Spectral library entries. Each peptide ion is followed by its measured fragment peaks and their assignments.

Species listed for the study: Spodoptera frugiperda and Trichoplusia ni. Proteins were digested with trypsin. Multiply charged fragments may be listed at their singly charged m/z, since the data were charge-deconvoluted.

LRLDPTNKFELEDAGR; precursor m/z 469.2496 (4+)
[120.081, 17] "F immonium";
[129.103, 15];
[130.050, 2];
[147.113, 2];
[158.092, 5] "y1-NH3";
[159.077, 3] "DA-CO internal";
[171.113, 3];
[175.119, 13] "y1";
[178.236, 4];
[187.072, 3] "DA internal";
[195.113, 3];
[209.092, 2];
[215.115, 7] "y2-NH3";
[220.125, 2];
[226.119, 10];
[232.141, 24] "y2";
[253.167, 9] "b2-NH3";
[270.193, 8] "b2";
[277.120, 4] "FE internal";
[286.151, 4] "y3-NH3";
[303.178, 61] "y3";
[303.216, 2];
[325.140, 2];
[325.704, 11];
[340.158, 3];
[341.147, 15];
[356.246, 3];
[358.172, 4];
[385.219, 4] "RLD internal";
[390.212, 4] "NKF internal";
[418.205, 100] "y4";
[419.735, 3];
[427.917, 3];
[434.174, 3];
[437.916, 2];
[441.187, 3];
[441.338, 26];
[451.202, 2];
[461.266, 2] "b8-NH3^2";
[498.304, 88] "b4";
[516.783, 3];
[529.237, 18] "y5-H2O";
[547.248, 44] "y5";
[566.296, 3];
[595.361, 8] "b5";
[650.373, 9];
[660.334, 9] "y6";
[678.411, 3];
[696.411, 5] "b6";
[717.358, 4] "PTNKFE internal";
[789.377, 10] "y7";
[810.443, 26] "b7";
[823.409, 4];
[827.474, 20];
[830.433, 3];
[936.438, 16] "y8";
[938.544, 4] "b8";
[1049.577, 19];
[1067.602, 23] "b9-H2O";
[1085.614, 17] "b9";
[1178.610, 12];
[1186.664, 7] "a10";
[1196.643, 17] "b10-H2O";
[1214.655, 42] "b10"
Estimated confidence: firm, 99%